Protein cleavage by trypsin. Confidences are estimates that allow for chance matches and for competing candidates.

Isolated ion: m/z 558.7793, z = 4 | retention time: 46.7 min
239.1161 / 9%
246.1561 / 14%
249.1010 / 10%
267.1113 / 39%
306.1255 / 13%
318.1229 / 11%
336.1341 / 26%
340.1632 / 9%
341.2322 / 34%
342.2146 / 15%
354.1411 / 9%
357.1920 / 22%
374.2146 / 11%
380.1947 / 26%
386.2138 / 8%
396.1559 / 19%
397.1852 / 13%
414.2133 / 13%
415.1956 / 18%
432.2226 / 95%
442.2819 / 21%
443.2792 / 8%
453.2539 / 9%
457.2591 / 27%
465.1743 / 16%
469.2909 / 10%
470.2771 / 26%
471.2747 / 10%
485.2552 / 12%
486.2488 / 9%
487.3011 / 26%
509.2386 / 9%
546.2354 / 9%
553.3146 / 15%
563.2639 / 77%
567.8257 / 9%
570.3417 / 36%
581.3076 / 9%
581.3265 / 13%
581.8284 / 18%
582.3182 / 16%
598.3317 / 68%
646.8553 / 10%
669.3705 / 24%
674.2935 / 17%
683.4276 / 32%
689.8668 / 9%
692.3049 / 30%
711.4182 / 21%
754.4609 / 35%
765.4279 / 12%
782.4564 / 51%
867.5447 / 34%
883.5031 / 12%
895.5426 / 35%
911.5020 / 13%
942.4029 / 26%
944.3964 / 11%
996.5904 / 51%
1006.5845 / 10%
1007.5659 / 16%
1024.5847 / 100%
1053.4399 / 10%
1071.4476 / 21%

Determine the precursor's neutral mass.
It comes to 2231.088 Da, via (m/z − 1.00728) × 4.

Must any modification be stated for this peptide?
No, nothing to report.

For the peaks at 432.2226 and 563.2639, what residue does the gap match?
The interval measures 131.0413 and matches methionine (M), residue mass 131.0405.

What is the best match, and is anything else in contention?
LAREQLALEHESYEMGEAR
Certainty: secure, 99%

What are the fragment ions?
239.1161 = int. EH-28 | 246.1561 = y2 | 249.1010 = int. EH-18 | 267.1113 = int. EH | 336.1341 = int. HES-18 | 341.2322 = b3 | 354.1411 = int. HES | 357.1920 = y3-18 | 380.1947 = int. LEH | 396.1559 = int. EHE | 414.2133 = y4-18 | 415.1956 = y4-17 | 432.2226 = y4 | 442.2819 = a4 | 470.2771 = b4 | 509.2386 = int. LEHE | 546.2354 = y5-17 | 563.2639 = y5 | 570.3417 = a5 | 581.3076 = b5-17 | 581.3265 = b10^2+ | 598.3317 = b5 | 674.2935 = y6-18 | 683.4276 = a6 | 692.3049 = y6 | 711.4182 = b6 | 754.4609 = a7 | 765.4279 = b7-17 | 782.4564 = b7 | 867.5447 = a8 | 895.5426 = b8 | 942.4029 = y8 | 996.5904 = a9 | 1007.5659 = b9-17 | 1024.5847 = b9 | 1053.4399 = y9-18 | 1071.4476 = y9

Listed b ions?
b3, b4, b5, b6, b7, b8, b9 and b10.

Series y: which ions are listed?
y2, y4, y5, y6, y8 and y9.